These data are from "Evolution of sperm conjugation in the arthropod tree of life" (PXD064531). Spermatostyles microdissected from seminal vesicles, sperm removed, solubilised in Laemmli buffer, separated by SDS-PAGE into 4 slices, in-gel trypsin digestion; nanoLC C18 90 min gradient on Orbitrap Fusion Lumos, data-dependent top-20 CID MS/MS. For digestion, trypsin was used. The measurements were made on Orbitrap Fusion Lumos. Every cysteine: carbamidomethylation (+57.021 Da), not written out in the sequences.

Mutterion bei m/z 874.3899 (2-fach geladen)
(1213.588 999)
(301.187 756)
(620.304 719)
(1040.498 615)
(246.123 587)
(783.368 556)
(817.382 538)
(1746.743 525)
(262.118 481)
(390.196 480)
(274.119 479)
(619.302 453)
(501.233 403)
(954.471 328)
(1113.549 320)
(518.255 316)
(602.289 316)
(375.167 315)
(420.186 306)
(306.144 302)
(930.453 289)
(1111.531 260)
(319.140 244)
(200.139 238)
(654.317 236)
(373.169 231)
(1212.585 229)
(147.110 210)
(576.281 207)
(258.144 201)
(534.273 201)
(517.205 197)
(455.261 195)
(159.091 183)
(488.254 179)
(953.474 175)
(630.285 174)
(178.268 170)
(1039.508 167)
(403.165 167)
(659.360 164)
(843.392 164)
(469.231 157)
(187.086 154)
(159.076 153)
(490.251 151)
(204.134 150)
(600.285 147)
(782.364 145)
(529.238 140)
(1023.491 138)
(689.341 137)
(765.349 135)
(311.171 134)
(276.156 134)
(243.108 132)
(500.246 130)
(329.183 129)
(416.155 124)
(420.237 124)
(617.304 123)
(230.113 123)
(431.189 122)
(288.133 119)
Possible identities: {"SWEDNWIYSEHPGK": "99%"}
Modifications: none | Molecular formula: C80H106N20O25 | Error: +0.8 ppm | Explained intensity: 27% | Bonds covered: 8 of 13 | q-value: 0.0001 | Measured neutral mass: 1746.765 Da
Peaks accounted for: 147.11 -> y1, 159.09 -> Imm-W, 204.13 -> y2, 246.12 -> a2, 274.12 -> b2, 301.19 -> y3, 375.17 -> a3, 403.17 -> b3, 416.16 -> int(DNW), 420.24 -> y4-H2O, 517.21 -> int(YSEH), 529.24 -> int(DNWI), 654.32 -> y6, 817.38 -> y7, 930.45 -> y8, 1212.59 -> y10-H2O